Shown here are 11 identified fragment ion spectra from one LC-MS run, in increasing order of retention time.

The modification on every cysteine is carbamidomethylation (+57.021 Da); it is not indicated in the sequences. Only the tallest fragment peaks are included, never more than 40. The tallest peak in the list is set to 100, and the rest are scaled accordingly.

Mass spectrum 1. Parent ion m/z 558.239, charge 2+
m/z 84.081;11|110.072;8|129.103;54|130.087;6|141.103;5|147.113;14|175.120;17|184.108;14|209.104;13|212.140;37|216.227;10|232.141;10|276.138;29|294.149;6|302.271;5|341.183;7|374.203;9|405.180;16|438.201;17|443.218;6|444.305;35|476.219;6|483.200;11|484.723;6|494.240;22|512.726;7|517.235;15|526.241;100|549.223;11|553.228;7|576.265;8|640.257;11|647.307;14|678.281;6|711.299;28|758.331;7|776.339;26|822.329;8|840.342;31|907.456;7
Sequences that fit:
1. M(ox)KEASDGSM(ox)K, 0.99
Peaks accounted for:
m/z 84.081;11 <imm. K-NH3>|110.072;8 <?>|129.103;54 <y(1)-H2O>|130.087;6 <y(1)-NH3>|141.103;5 <?>|147.113;14 <y(1)>|175.120;17 <?>|184.108;14 <?>|209.104;13 <?>|212.140;37 <b(2)-CH4SO>|216.227;10 <?>|232.141;10 <?>|276.138;29 <b(2)>|294.149;6 <y(2)>|302.271;5 <?>|341.183;7 <b(3)-CH4SO>|374.203;9 <y(4)-CH4SO>|405.180;16 <b(3)>|438.201;17 <y(4)>|443.218;6 <?>|444.305;35 <?>|476.219;6 <b(4)>|483.200;11 <?>|484.723;6 <y(9)++>|494.240;22 <?>|512.726;7 <?>|517.235;15 <?>|526.241;100 <p-CH4SO++>|549.223;11 <?>|553.228;7 <y(5)>|576.265;8 <y(6)-CH4SO>|640.257;11 <y(6)>|647.307;14 <?>|678.281;6 <b(6)>|711.299;28 <y(7)>|758.331;7 <b(8)-CH4SO>|776.339;26 <y(8)-CH4SO>|822.329;8 <b(8)>|840.342;31 <y(8)>|907.456;7 <?>

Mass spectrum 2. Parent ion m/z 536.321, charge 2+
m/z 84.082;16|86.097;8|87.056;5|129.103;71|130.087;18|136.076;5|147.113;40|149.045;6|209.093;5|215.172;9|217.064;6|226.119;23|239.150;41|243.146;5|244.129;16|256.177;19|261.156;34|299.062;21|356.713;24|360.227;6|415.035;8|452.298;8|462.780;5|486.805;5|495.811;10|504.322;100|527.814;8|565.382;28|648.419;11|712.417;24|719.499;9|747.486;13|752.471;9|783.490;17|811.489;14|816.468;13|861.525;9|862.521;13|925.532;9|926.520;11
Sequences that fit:
1. VRPVLM(ox)VNK, 0.99
Peaks accounted for:
m/z 84.082;16 <imm. K-NH3>|86.097;8 <imm. L/I>|87.056;5 <imm. N>|129.103;71 <y(1)-H2O>|130.087;18 <y(1)-NH3>|136.076;5 <?>|147.113;40 <y(1)>|149.045;6 <?>|209.093;5 <?>|215.172;9 <?>|217.064;6 <?>|226.119;23 <?>|239.150;41 <b(2)-NH3>|243.146;5 <y(2)-H2O>|244.129;16 <y(2)-NH3>|256.177;19 <b(2)>|261.156;34 <y(2)>|299.062;21 <?>|356.713;24 <b(6)++>|360.227;6 <y(3)>|415.035;8 <?>|452.298;8 <b(4)>|462.780;5 <?>|486.805;5 <?>|495.811;10 <?>|504.322;100 <p-CH4SO++>|527.814;8 <p-NH3++>|565.382;28 <b(5)>|648.419;11 <b(6)-CH4SO>|712.417;24 <b(6)>|719.499;9 <?>|747.486;13 <b(7)-CH4SO>|752.471;9 <y(7)-CH4SO>|783.490;17 <a(7)>|811.489;14 <b(7)>|816.468;13 <y(7)>|861.525;9 <?>|862.521;13 <?>|925.532;9 <b(8)>|926.520;11 <?>

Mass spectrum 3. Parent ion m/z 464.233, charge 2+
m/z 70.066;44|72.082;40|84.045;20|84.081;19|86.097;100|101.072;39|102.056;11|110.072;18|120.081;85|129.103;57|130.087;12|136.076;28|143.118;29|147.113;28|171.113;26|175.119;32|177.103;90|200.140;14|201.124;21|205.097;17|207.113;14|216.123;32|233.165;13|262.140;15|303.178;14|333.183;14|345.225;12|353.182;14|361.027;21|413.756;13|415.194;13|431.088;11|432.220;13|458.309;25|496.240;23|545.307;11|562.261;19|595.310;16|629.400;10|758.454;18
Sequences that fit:
1. GFQVYADK, 0.99
Peaks accounted for:
m/z 70.066;44 <?>|72.082;40 <imm. V>|84.045;20 <imm. Q-NH3>|84.081;19 <imm. K-NH3>|86.097;100 <?>|101.072;39 <imm. Q>|102.056;11 <?>|110.072;18 <?>|120.081;85 <imm. F>|129.103;57 <y(1)-H2O>|130.087;12 <y(1)-NH3>|136.076;28 <imm. Y>|143.118;29 <?>|147.113;28 <y(1)>|171.113;26 <?>|175.119;32 <?>|177.103;90 <a(2)>|200.140;14 <?>|201.124;21 <?>|205.097;17 <b(2)>|207.113;14 <?>|216.123;32 <?>|233.165;13 <?>|262.140;15 <y(2)>|303.178;14 <?>|333.183;14 <?>|345.225;12 <?>|353.182;14 <y(6)-H2O++>|361.027;21 <?>|413.756;13 <?>|415.194;13 <b(4)-NH3>|431.088;11 <?>|432.220;13 <b(4)>|458.309;25 <?>|496.240;23 <y(4)>|545.307;11 <?>|562.261;19 <?>|595.310;16 <y(5)>|629.400;10 <?>|758.454;18 <?>

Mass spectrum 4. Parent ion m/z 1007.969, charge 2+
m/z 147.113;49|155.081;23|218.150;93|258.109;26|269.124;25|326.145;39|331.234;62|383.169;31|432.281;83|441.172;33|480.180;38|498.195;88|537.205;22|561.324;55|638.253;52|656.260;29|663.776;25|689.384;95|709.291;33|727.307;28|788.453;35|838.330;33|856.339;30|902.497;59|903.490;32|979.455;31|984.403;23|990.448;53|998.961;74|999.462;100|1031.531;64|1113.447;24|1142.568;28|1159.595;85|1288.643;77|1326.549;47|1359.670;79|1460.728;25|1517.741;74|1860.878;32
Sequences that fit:
1. GPGGGGDGTAEQENVQETLAK, 0.99
Peaks accounted for:
m/z 147.113;49 <y(1)>|155.081;23 <b(2)>|218.150;93 <y(2)>|258.109;26 <int EQ>|269.124;25 <b(4)>|326.145;39 <b(5)>|331.234;62 <y(3)>|383.169;31 <b(6)>|432.281;83 <y(4)>|441.172;33 <int PGGGGD>|480.180;38 <b(7)-H2O>|498.195;88 <b(7)>|537.205;22 <b(8)-H2O>|561.324;55 <y(5)>|638.253;52 <b(9)-H2O>|656.260;29 <b(9)>|663.776;25 <?>|689.384;95 <y(6)>|709.291;33 <b(10)-H2O>|727.307;28 <b(10)>|788.453;35 <y(7)>|838.330;33 <b(11)-H2O>|856.339;30 <b(11)>|902.497;59 <y(8)>|903.490;32 <?>|979.455;31 <y(20)++>|984.403;23 <b(12)>|990.448;53 <?>|998.961;74 <p-H2O++>|999.462;100 <p-NH3++>|1031.531;64 <y(9)>|1113.447;24 <b(13)>|1142.568;28 <y(10)-NH3>|1159.595;85 <y(10)>|1288.643;77 <y(11)>|1326.549;47 <b(15)>|1359.670;79 <y(12)>|1460.728;25 <y(13)>|1517.741;74 <y(14)>|1860.878;32 <y(19)>

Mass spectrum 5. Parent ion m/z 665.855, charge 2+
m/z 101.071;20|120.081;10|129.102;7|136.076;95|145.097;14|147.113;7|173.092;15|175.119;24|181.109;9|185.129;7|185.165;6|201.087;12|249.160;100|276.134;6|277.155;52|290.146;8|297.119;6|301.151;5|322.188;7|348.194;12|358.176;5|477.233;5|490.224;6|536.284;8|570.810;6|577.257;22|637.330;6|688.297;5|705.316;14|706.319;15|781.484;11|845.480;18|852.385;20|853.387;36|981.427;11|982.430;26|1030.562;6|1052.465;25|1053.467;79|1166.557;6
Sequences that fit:
1. TAQGQPM(ox)LVELK, 0.90
Peaks accounted for:
m/z 101.071;20 <imm. Q>|120.081;10 <?>|129.102;7 <y(1)-H2O>|136.076;95 <?>|145.097;14 <a(2)>|147.113;7 <y(1)>|173.092;15 <b(2)>|175.119;24 <?>|181.109;9 <?>|185.129;7 <?>|185.165;6 <?>|201.087;12 <?>|249.160;100 <?>|276.134;6 <?>|277.155;52 <?>|290.146;8 <?>|297.119;6 <?>|301.151;5 <b(3)>|322.188;7 <?>|348.194;12 <?>|358.176;5 <b(4)>|477.233;5 <?>|490.224;6 <?>|536.284;8 <?>|570.810;6 <y(10)-H2O++>|577.257;22 <?>|637.330;6 <?>|688.297;5 <?>|705.316;14 <?>|706.319;15 <?>|781.484;11 <y(7)-CH4SO>|845.480;18 <y(7)>|852.385;20 <?>|853.387;36 <?>|981.427;11 <?>|982.430;26 <?>|1030.562;6 <y(9)>|1052.465;25 <?>|1053.467;79 <?>|1166.557;6 <?>
Probably co-isolated: YLAEFQSAEDR (2+, m/z 664.81): 175.119 (y(1)), 277.155 (b(2)), 290.146 (y(2)), 348.194 (b(3)), 477.233 (b(4)), 490.224 (y(4)), 577.257 (y(5)), 705.316 (y(6)), 852.385 (y(7)), 981.427 (y(8)), 1052.465 (y(9))

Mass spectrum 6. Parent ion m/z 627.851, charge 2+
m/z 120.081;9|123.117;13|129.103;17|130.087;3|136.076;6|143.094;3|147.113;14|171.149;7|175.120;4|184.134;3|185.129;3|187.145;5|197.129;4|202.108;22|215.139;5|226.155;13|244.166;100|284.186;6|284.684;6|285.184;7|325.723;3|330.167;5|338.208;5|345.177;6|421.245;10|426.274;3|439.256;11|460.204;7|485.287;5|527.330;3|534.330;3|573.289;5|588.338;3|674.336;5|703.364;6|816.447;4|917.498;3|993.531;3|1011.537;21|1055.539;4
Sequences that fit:
1. (pyro)-QLLTLDTKDPK, 0.99
Peaks accounted for:
m/z 120.081;9 <?>|123.117;13 <?>|129.103;17 <y(1)-H2O>|130.087;3 <y(1)-NH3>|136.076;6 <?>|143.094;3 <?>|147.113;14 <y(1)>|171.149;7 <?>|175.120;4 <?>|184.134;3 <?>|185.129;3 <?>|187.145;5 <int LT-CO>|197.129;4 <a(2)>|202.108;22 <?>|215.139;5 <int LT>|226.155;13 <y(2)-H2O>|244.166;100 <y(2)>|284.186;6 <?>|284.684;6 <?>|285.184;7 <?>|325.723;3 <?>|330.167;5 <int TLD>|338.208;5 <b(3)>|345.177;6 <int DTK>|421.245;10 <b(4)-H2O>|426.274;3 <?>|439.256;11 <b(4)>|460.204;7 <int DTKD>|485.287;5 <?>|527.330;3 <?>|534.330;3 <b(5)-H2O>|573.289;5 <?>|588.338;3 <y(5)>|674.336;5 <?>|703.364;6 <y(6)>|816.447;4 <y(7)>|917.498;3 <y(8)>|993.531;3 <b(9)-H2O>|1011.537;21 <b(9)>|1055.539;4 <?>

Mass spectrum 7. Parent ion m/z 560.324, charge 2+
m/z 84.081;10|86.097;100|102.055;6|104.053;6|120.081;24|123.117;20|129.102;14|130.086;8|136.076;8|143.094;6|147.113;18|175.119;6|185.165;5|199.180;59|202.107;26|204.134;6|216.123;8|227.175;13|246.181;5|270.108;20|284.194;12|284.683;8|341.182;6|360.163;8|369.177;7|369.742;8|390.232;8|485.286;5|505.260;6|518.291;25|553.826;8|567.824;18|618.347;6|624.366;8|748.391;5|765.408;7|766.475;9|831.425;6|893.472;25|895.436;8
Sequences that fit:
1. LLGAFLDSVGK, 0.99
Peaks accounted for:
m/z 84.081;10 <imm. K-NH3>|86.097;100 <imm. L/I>|102.055;6 <?>|104.053;6 <?>|120.081;24 <imm. F>|123.117;20 <?>|129.102;14 <y(1)-H2O>|130.086;8 <y(1)-NH3>|136.076;8 <?>|143.094;6 <?>|147.113;18 <y(1)>|175.119;6 <?>|185.165;5 <?>|199.180;59 <a(2)>|202.107;26 <?>|204.134;6 <y(2)>|216.123;8 <?>|227.175;13 <b(2)>|246.181;5 <?>|270.108;20 <?>|284.194;12 <b(3)>|284.683;8 <?>|341.182;6 <?>|360.163;8 <?>|369.177;7 <?>|369.742;8 <?>|390.232;8 <y(4)>|485.286;5 <?>|505.260;6 <y(5)>|518.291;25 <?>|553.826;8 <?>|567.824;18 <?>|618.347;6 <y(6)>|624.366;8 <?>|748.391;5 <y(7)-NH3>|765.408;7 <y(7)>|766.475;9 <?>|831.425;6 <?>|893.472;25 <y(9)>|895.436;8 <?>

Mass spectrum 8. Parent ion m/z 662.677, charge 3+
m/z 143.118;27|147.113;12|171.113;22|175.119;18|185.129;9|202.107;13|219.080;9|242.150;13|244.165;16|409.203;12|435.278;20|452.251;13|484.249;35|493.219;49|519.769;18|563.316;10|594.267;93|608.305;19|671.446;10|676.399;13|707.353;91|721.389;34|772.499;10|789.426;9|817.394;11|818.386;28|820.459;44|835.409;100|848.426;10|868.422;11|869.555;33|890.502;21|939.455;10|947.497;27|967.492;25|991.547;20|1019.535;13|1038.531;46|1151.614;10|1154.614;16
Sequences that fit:
1. LLHDELVM(ox)ALQLTGCTR, 0.99
Peaks accounted for:
m/z 143.118;27 <?>|147.113;12 <?>|171.113;22 <?>|175.119;18 <y(1)>|185.129;9 <int AL>|202.107;13 <?>|219.080;9 <int M(ox)A>|242.150;13 <int LQ>|244.165;16 <?>|409.203;12 <y(7)-H2O++>|435.278;20 <?>|452.251;13 <?>|484.249;35 <b(8)++>|493.219;49 <y(4)>|519.769;18 <b(9)++>|563.316;10 <?>|594.267;93 <y(5)>|608.305;19 <b(5)>|671.446;10 <?>|676.399;13 <?>|707.353;91 <y(6)>|721.389;34 <b(6)>|772.499;10 <?>|789.426;9 <?>|817.394;11 <y(7)-H2O>|818.386;28 <y(7)-NH3>|820.459;44 <b(7)>|835.409;100 <y(7)>|848.426;10 <?>|868.422;11 <?>|869.555;33 <?>|890.502;21 <?>|939.455;10 <?>|947.497;27 <?>|967.492;25 <b(8)>|991.547;20 <?>|1019.535;13 <y(9)>|1038.531;46 <b(9)>|1151.614;10 <b(10)>|1154.614;16 <?>
Probably co-isolated: AVYTDVLTAFPK (2+, m/z 662.86): 147.113 (y(1)), 171.113 (b(2)), 244.165 (y(2)), 563.316 (y(5)), 890.502 (y(8)), 991.547 (y(9)), 1154.614 (y(10))

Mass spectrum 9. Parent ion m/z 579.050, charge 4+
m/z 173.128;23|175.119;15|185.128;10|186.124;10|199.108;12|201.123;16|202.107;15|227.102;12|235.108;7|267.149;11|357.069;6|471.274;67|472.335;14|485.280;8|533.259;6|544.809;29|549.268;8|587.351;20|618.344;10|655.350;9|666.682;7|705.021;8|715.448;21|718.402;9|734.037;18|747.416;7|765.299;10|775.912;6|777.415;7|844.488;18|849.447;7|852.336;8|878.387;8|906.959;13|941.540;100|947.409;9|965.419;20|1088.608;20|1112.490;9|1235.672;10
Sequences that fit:
1. LSDGKDFDSLFFPEKDALLR, 0.99
Peaks accounted for:
m/z 173.128;23 <a(2)>|175.119;15 <y(1)>|185.128;10 <int AL>|186.124;10 <int GK>|199.108;12 <int PE-CO>|201.123;16 <b(2)>|202.107;15 <?>|227.102;12 <int PE>|235.108;7 <?>|267.149;11 <?>|357.069;6 <?>|471.274;67 <y(8)++>|472.335;14 <?>|485.280;8 <?>|533.259;6 <?>|544.809;29 <y(9)++>|549.268;8 <?>|587.351;20 <y(5)>|618.344;10 <y(10)++>|655.350;9 <?>|666.682;7 <y(17)+++>|705.021;8 <y(18)+++>|715.448;21 <y(6)>|718.402;9 <y(12)++>|734.037;18 <y(19)+++>|747.416;7 <?>|765.299;10 <?>|775.912;6 <y(13)++>|777.415;7 <?>|844.488;18 <y(7)>|849.447;7 <y(14)++>|852.336;8 <?>|878.387;8 <b(8)>|906.959;13 <y(15)++>|941.540;100 <y(8)>|947.409;9 <b(9)-H2O>|965.419;20 <b(9)>|1088.608;20 <y(9)>|1112.490;9 <?>|1235.672;10 <y(10)>

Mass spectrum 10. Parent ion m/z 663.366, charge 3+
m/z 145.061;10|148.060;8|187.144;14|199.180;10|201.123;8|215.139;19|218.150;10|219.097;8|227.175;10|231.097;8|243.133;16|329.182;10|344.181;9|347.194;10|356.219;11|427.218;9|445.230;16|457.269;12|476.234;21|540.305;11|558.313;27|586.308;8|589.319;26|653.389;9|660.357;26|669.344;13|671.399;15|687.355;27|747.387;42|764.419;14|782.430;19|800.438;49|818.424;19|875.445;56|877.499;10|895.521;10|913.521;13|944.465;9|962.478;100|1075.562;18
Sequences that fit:
1. ITTELIEIISGASALEEAK, 0.99
Peaks accounted for:
m/z 145.061;10 <int SG>|148.060;8 <?>|187.144;14 <a(2)>|199.180;10 <int LI-CO>|201.123;8 <y(2)-NH3>|215.139;19 <b(2)>|218.150;10 <y(2)>|219.097;8 <?>|227.175;10 <int LI>|231.097;8 <int TE>|243.133;16 <int EL>|329.182;10 <y(3)-H2O>|344.181;9 <int TEL>|347.194;10 <y(3)>|356.219;11 <int ELI>|427.218;9 <b(4)-H2O>|445.230;16 <b(4)>|457.269;12 <int TELI>|476.234;21 <y(4)>|540.305;11 <b(5)-H2O>|558.313;27 <b(5)>|586.308;8 <y(12)-NH3++>|589.319;26 <y(5)>|653.389;9 <b(6)-H2O>|660.357;26 <y(6)>|669.344;13 <?>|671.399;15 <b(6)>|687.355;27 <?>|747.387;42 <y(7)>|764.419;14 <?>|782.430;19 <b(7)-H2O>|800.438;49 <b(7)>|818.424;19 <y(8)>|875.445;56 <y(9)>|877.499;10 <?>|895.521;10 <b(8)-H2O>|913.521;13 <b(8)>|944.465;9 <y(10)-H2O>|962.478;100 <y(10)>|1075.562;18 <y(11)>

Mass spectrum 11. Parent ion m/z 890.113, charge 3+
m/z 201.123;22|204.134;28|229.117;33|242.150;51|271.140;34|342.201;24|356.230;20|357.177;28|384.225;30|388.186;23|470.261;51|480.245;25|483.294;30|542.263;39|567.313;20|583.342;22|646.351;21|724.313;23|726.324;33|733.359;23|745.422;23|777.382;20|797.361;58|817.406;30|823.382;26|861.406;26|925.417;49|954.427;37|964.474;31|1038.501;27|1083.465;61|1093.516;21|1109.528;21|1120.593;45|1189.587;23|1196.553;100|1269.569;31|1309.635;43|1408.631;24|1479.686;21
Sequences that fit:
1. AAGAIVYVTEVDPICALQAAM(ox)EGFR, 0.99
Peaks accounted for:
m/z 201.123;22 <?>|204.134;28 <?>|229.117;33 <?>|242.150;51 <int GAI>|271.140;34 <b(4)>|342.201;24 <?>|356.230;20 <a(5)>|357.177;28 <?>|384.225;30 <b(5)>|388.186;23 <?>|470.261;51 <?>|480.245;25 <?>|483.294;30 <b(6)>|542.263;39 <?>|567.313;20 <?>|583.342;22 <?>|646.351;21 <b(7)>|724.313;23 <?>|726.324;33 <y(6)>|733.359;23 <y(7)-CH4SO>|745.422;23 <b(8)>|777.382;20 <?>|797.361;58 <y(7)>|817.406;30 <?>|823.382;26 <?>|861.406;26 <?>|925.417;49 <y(8)>|954.427;37 <?>|964.474;31 <?>|1038.501;27 <y(9)>|1083.465;61 <?>|1093.516;21 <y(19)++>|1109.528;21 <y(10)>|1120.593;45 <?>|1189.587;23 <?>|1196.553;100 <?>|1269.569;31 <y(11)>|1309.635;43 <?>|1408.631;24 <?>|1479.686;21 <y(13)>
Probably co-isolated: IDLQIIEMVEDGFEK (2+, m/z 889.95): 229.117 (b(2)), 342.201 (b(3)), 470.261 (b(4)), 480.245 (y(4)), 583.342 (b(5)), 724.313 (y(6)), 823.382 (y(7)), 954.427 (y(8)), 1083.465 (y(9)), 1196.553 (y(10)), 1309.635 (y(11))

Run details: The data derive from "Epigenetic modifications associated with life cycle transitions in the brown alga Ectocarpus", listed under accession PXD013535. Sample: Ectocarpus siliculosus. The sample: strain: Ec32; material: histones from isolated nuclei; extract: acid-extracted histones, SDS-PAGE gel band, protease digest. Enzyme: trypsin. Note that the data were acquired on Q Exactive HF-X with HCD fragmentation.